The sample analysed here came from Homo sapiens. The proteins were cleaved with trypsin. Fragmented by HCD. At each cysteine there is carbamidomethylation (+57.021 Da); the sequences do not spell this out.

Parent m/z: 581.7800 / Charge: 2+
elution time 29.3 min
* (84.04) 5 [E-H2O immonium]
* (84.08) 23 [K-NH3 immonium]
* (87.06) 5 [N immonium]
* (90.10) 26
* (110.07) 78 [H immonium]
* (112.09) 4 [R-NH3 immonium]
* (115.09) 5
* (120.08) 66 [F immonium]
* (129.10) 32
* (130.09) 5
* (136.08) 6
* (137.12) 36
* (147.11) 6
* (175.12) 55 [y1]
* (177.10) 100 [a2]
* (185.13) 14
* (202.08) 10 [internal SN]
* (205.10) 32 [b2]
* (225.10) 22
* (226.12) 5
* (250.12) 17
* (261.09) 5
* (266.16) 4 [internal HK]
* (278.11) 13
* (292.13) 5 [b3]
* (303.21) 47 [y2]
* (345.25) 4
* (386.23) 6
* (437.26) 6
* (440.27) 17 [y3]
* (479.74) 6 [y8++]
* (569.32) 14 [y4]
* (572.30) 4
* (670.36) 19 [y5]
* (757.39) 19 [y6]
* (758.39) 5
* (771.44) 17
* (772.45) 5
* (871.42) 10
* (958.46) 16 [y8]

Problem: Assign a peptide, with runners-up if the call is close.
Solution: GFSNSTEHKR
Match probability: 0.99
Other contenders: n/a